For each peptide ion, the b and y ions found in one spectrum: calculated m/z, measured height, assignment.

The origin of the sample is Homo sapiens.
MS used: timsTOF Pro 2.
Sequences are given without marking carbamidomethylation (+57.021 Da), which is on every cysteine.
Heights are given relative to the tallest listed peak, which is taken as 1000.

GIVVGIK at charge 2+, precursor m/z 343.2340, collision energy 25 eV
260.20;340 "y2"
317.22;791 "y3"
369.25;411 "b4"
416.29;1000 "y4"
426.27;253 "b5"
515.36;767 "y5"

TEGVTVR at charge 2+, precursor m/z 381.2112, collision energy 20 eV
231.10;395 "b2"
274.19;111 "y2"
288.12;211 "b3"
375.24;531 "y3"
474.30;331 "y4"
531.32;1000 "y5"
660.37;569 "y6"

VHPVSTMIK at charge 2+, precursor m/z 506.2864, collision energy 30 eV
237.13;552 "b2"
334.19;281 "b3"
492.29;315 "y4"
579.32;223 "y5"
621.34;128 "b6"
678.39;237 "y6"
752.38;259 "b7"
775.44;1000 "y7"
865.46;103 "b8"
912.50;123 "y8"

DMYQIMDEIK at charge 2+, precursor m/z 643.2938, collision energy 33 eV
247.07;407 "b2"
260.20;395 "y2"
410.14;443 "b3"
504.27;323 "y4"
538.20;491 "b4"
635.31;712 "y5"
651.28;701 "b5"
748.39;683 "y6"
876.45;1000 "y7"
1039.51;455 "y8"

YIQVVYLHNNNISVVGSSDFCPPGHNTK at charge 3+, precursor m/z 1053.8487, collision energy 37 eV
277.15;561 "b2"
504.28;400 "b4"
586.76;522 "y10^2"
603.35;517 "b5"
702.30;785 "y13^2"
736.39;600 "b12^2"
750.39;561 "y7"
878.97;780 "b15^2"
907.48;839 "b16^2"
910.42;380 "y8"
951.00;1000 "b17^2"
1141.02;629 "y21^2"
1197.57;419 "y22^2"
1259.55;390 "y11"
1403.60;395 "y13"

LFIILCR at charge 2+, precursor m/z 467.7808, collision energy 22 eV
261.16;244 "b2"
374.24;357 "b3"
448.23;283 "y3"
487.33;130 "b4"
561.32;452 "y4"
674.40;1000 "y5"
760.44;47 "b6"
821.47;355 "y6"

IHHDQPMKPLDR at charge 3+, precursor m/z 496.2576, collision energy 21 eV
251.15;520 "b2"
316.15;552 "b5^2"
494.25;166 "b8^2"
500.28;950 "y4"
503.24;258 "b4"
550.28;131 "y9^2"
618.81;1000 "y10^2"
628.38;424 "y5"
631.29;427 "b5"
759.42;344 "y6"
856.47;279 "y7"
859.39;163 "b7"
984.53;193 "y8"

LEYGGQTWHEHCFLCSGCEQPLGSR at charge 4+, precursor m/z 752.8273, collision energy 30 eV
243.13;646 "b2"
265.16;193 "y5^2"
319.17;219 "y3"
393.71;464 "y7^2"
406.20;204 "b3"
432.26;423 "y4"
473.72;449 "y8^2"
529.31;1000 "y5"
625.77;445 "y11^2"
657.37;255 "y6"
786.41;182 "y7"
823.35;391 "b13^2"
879.89;230 "b14^2"
946.44;193 "y8"
1003.42;401 "b16^2"
1031.93;310 "b17^2"
1090.49;204 "y10"
1111.95;372 "b18^2"
1240.50;328 "b20^2"
1250.53;416 "y11"

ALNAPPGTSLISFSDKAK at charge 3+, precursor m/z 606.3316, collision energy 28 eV
299.17;641 "b3"
467.26;831 "b5"
675.87;882 "y13^2"
695.37;467 "y6"
724.39;1000 "y14^2"
759.91;779 "y15^2"
782.40;718 "y7"
816.93;764 "y16^2"
895.49;533 "y8"

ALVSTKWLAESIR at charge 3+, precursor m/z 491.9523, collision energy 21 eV
288.16;325 "y5^2"
393.73;316 "b7^2"
501.79;160 "y8^2"
504.28;268 "y4"
552.31;237 "y9^2"
575.31;274 "y5"
595.83;1000 "y10^2"
600.37;103 "b6"
645.36;737 "y11^2"
688.40;175 "y6"
701.91;327 "y12^2"
786.45;267 "b7"
874.48;226 "y7"
899.53;154 "b8"
1002.57;292 "y8"